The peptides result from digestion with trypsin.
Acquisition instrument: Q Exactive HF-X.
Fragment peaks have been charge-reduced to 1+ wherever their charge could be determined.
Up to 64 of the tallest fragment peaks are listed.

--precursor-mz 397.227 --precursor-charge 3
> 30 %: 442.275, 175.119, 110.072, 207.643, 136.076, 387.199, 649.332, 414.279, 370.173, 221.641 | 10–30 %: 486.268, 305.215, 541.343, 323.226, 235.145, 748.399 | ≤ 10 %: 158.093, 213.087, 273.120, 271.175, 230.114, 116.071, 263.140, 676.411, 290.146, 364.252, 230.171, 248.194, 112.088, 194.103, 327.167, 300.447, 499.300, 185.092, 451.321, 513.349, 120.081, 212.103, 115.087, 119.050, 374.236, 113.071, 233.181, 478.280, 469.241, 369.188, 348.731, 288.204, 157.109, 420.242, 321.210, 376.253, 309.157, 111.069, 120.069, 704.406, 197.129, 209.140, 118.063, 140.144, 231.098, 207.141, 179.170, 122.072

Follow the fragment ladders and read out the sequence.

Converting the precursor at m/z 397.227 (3+) to neutral mass gives 1188.659 Da.

Beginning at water plus a proton (19.018), read the y ions from the C-terminus:
y1 175.119: +156.101 = R
y2 290.146: +115.027 = D
y3 387.199: +97.053 = P
y4 486.268: +99.069 = V
y5 649.332: +163.064 = Y
y6 748.399: +99.067 = V
How far from the last y ion to MH+? 441.27 = H with the terminal +304.21

For the b series, read from the N-terminus and start from a proton (1.007):
b1 442.275: +441.268 = H with the terminal +304.21
b2 541.343: +99.068 = V
b3 704.406: +163.063 = Y

It matches [+304.2071]-HVYVPDR, which is 1188.658 Da by calculation.

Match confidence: confident
Peak annotations: 110.072 [H immonium]; 112.088 [R-NH3 immonium]; 136.076 [Y immonium]; 157.109 [y1-H2O]; 158.093 [y1-NH3]; 175.119 [y1]; 185.092 [int. PD-CO]; 194.103 [y3++]; 197.129 [int. VP]; 213.087 [int. PD]; 221.641 [b1++]; 235.145 [int. VY-CO]; 263.140 [int. VY]; 271.175 [b2++]; 273.120 [y2-NH3]; 290.146 [y2]; 305.215 [cleaved tag]; 369.188 [y3-H2O]; 370.173 [y3-NH3]; 387.199 [y3]; 414.279 [a1]; 442.275 [b1]; 469.241 [y4-NH3]; 486.268 [y4]; 513.349 [a2]; 541.343 [b2]; 649.332 [y5]; 676.411 [a3]; 704.406 [b3]; 748.399 [y6]